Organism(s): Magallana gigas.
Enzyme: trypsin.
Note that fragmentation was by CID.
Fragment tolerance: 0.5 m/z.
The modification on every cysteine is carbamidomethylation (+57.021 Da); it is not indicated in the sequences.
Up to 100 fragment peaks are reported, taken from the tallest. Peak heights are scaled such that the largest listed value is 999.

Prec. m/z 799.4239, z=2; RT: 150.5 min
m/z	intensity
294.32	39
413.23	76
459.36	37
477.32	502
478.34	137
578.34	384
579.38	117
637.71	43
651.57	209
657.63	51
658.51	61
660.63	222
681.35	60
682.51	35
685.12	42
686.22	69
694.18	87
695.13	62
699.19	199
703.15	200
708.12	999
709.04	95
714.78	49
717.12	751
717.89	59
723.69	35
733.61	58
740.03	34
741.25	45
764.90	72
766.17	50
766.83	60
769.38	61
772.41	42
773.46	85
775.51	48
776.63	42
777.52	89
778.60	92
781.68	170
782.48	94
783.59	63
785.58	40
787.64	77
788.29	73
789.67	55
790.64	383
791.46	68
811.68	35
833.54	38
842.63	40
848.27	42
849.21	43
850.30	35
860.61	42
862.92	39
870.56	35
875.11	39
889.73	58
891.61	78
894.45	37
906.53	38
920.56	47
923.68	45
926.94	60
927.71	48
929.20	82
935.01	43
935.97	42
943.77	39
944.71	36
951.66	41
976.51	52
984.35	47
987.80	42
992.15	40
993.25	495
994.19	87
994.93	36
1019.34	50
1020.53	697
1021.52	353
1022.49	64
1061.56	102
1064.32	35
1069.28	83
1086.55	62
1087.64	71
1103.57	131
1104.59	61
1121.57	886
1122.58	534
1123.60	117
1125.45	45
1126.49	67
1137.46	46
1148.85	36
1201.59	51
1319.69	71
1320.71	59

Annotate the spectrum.
y4-18 at 459.36, y4 at 477.32, y4 isotope at 478.34, y5 at 578.34, y5 isotope at 579.38, b13^2 at 660.63, b14^2 at 717.12, b8 at 777.52, prec-18^2 at 790.64, b10 at 1020.53, b10 isotope at 1021.52, y10 at 1086.55, b11-18 at 1103.57, b11-18 isotope at 1104.59, b11 at 1121.57, b11 isotope at 1122.58, y11 at 1201.59, b13 at 1319.69, b13 isotope at 1320.71

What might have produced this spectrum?
1. GLLLDGAHGWTPTLF, probability 99%

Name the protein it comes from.
Glycerol-3-phosphate dehydrogenase (A0A8W8L148), residues 463 to 477; it is shared, with other genes numbering 1.

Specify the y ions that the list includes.
y4, y5, y10 and y11.